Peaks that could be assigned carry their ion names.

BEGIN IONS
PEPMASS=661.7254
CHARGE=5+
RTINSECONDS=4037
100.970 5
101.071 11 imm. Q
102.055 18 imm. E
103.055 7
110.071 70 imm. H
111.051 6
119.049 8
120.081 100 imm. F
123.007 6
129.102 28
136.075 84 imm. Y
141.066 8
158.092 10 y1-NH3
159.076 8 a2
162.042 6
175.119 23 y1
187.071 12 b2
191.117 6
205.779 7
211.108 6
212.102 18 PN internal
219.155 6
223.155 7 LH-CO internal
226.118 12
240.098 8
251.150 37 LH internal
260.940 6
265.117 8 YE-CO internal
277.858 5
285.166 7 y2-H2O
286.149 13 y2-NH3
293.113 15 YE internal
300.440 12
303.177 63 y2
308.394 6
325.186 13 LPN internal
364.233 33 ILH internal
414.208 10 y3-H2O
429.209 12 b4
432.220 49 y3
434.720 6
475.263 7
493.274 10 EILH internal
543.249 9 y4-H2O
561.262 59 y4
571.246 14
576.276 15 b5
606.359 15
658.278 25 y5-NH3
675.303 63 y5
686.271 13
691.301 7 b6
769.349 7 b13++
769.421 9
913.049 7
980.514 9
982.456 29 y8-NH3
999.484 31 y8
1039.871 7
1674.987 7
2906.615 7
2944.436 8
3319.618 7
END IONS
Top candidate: ADNKFN(+0.98)KEQQN(+0.98)AFYEILHLPNLNEEQR 40%; else ADNKFN(+0.98)KEQQNAFYEILHLPNLNEEQR with an M+1 precursor 15%; else ADNKFN(+0.98)KEQQ(+0.98)NAFYEILHLPNLNEEQR 15%; else ADNKFN(+0.98)KEQ(+0.98)QNAFYEILHLPNLNEEQR 10%
Precursor neutral mass: 3303.591 Da

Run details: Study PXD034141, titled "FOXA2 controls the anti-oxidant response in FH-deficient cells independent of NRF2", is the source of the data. Sample origin: Mus musculus. The peptides result from digestion with trypsin. Recorded with HCD fragmentation (instrument: Q Exactive HF).